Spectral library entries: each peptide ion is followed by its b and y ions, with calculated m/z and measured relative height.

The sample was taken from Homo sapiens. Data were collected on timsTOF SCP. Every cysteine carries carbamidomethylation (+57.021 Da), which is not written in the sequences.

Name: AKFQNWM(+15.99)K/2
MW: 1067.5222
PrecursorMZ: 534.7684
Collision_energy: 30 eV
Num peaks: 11
200.1394 77 b2
294.1482 59 y2
347.2078 54 b3
475.2664 92 b4
480.2275 58 y3
589.3093 42 b5
594.2704 78 y4
722.3290 83 y5
775.3886 67 b6
869.3975 100 y6
997.4924 39 y7

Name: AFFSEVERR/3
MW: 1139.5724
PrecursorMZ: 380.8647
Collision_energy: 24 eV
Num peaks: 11
280.1692 25 y4(2+)
331.2201 15 y2
388.2065 53 y6(2+)
453.2133 2 b4
460.2627 9 y3
461.7407 100 y7(2+)
535.2749 47 y8(2+)
559.3311 19 y4
688.3737 22 y5
775.4057 12 y6
922.4741 19 y7

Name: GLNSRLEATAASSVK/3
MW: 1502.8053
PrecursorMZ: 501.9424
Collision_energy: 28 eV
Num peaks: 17
246.1812 37 y2
333.2133 31 y3
420.2453 16 y4
421.2299 30 b8(2+)
491.2824 43 y5
528.2889 42 b5
542.7909 40 b11(2+)
562.3195 37 y6
566.8196 42 y11(2+)
610.3357 37 y12(2+)
641.3729 27 b6
663.3672 22 y7
667.3572 100 y13(2+)
679.3572 40 b14(2+)
734.4043 38 y8
770.4155 18 b7
841.4526 25 b8

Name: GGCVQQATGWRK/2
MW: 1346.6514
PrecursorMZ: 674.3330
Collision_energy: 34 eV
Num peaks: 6
275.0808 50 b3
374.1493 95 b4
647.3624 25 y5
718.3995 7 y6
846.4581 100 y7
974.5167 54 y8

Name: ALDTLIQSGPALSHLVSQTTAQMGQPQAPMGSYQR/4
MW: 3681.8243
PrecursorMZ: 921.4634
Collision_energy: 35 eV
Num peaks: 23
401.2031 37 b4
455.2160 58 y8(2+)
466.2408 73 y3
514.2872 61 b5
519.2453 7 y9(2+)
567.7717 60 y10(2+)
610.2944 44 y5
627.3712 46 b6
631.8010 35 y11(2+)
660.3117 100 y12(2+)
755.4298 41 b7
808.9540 27 b16(2+)
838.3876 27 y7
842.4618 31 b8
852.4700 45 b17(2+)
909.4247 57 y8
926.4274 5 y17(2+)
1017.5469 47 b20(2+)
1053.0656 44 b21(2+)
1117.0947 50 b22(2+)
1134.5360 22 y10
1182.6150 30 b23(2+)
1423.2292 58 b28(2+)

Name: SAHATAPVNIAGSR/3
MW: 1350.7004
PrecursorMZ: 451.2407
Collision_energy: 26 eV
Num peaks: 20
262.1510 18 y2
296.1353 24 b3
318.6586 52 b7(2+)
319.1725 65 y3
367.1725 14 b4
368.1928 36 b8(2+)
390.2096 85 y4
425.2143 33 b9(2+)
468.2201 78 b5
481.7563 35 b10(2+)
493.2749 28 y10(2+)
503.2936 37 y5
539.2573 100 b6
589.3016 20 b13(2+)
617.3365 61 y6
636.3100 18 b7
716.4050 35 y7
735.3784 41 b8
813.4577 21 y8
849.4213 16 b9

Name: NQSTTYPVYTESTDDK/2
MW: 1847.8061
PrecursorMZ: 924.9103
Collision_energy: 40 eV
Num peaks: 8
330.1408 89 b3
532.2361 76 b5
695.2995 64 b6
792.3522 41 b7
891.4207 100 b8
958.4000 41 y8
1154.5211 70 y10
1155.5317 9 b10

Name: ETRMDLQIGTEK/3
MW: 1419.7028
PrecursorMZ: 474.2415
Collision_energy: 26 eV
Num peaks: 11
377.2031 47 y3
434.2245 70 y4
437.7080 44 b7(2+)
518.2391 16 b4
547.3086 80 y5
633.2661 50 b5
646.3373 35 y11(2+)
675.3672 30 y6
746.3502 100 b6
874.4088 29 b7
987.4928 11 b8

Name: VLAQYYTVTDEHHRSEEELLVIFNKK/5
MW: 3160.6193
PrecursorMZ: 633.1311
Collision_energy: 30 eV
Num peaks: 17
275.2078 35 y2
284.1969 45 b3
325.2052 100 y5(2+)
389.2507 41 y3
412.2554 58 b4
431.2815 53 y7(2+)
536.3191 52 y4
575.3188 22 b5
649.4032 92 y5
748.4716 68 y6
839.4298 35 b7
861.5557 94 y7
871.4834 66 y14(2+)
974.6397 30 y8
1112.5715 76 y18(2+)
1207.5848 38 b20(2+)
1212.6295 54 y20(2+)

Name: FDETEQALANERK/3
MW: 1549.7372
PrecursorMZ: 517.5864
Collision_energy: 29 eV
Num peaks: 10
493.1929 17 b4
580.3069 55 y10(2+)
617.3365 36 y5
644.8282 100 y11(2+)
702.3417 48 y12(2+)
730.4206 16 y6
750.2941 45 b6
801.4577 48 y7
929.5163 88 y8
1058.5588 41 y9